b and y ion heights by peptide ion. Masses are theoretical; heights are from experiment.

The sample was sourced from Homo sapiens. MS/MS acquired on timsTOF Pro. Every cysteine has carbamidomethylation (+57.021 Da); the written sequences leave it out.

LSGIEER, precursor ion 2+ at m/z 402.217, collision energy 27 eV
304.162 : 271 "y2"
433.204 : 349 "y3"
546.288 : 278 "y4"
603.310 : 268 "y5"
690.342 : 999 "y6"

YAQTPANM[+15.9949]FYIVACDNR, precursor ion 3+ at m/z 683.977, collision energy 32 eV
464.214 : 999 "b4"
564.219 : 505 "y4"
632.304 : 410 "b6"
635.257 : 589 "y5"
734.325 : 125 "y6"
847.409 : 523 "y7"
893.382 : 274 "b8"
1010.472 : 125 "y8"
1040.451 : 166 "b9"
1157.541 : 321 "y9"

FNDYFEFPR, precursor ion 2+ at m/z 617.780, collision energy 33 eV
377.146 : 563 "b3"
419.240 : 505 "y3"
548.283 : 441 "y4"
695.351 : 999 "y5"
858.414 : 276 "y6"
973.441 : 377 "y7"
1087.484 : 266 "y8"

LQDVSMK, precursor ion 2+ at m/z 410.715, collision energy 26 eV
278.153 : 757 "y2"
357.177 : 827 "b3"
365.185 : 898 "y3"
464.254 : 578 "y4"
579.281 : 999 "y5"
707.339 : 492 "y6"

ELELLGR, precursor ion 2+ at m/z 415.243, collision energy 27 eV
345.224 : 463 "y3"
458.309 : 999 "y4"
485.261 : 250 "b4"
587.351 : 556 "y5"
700.435 : 548 "y6"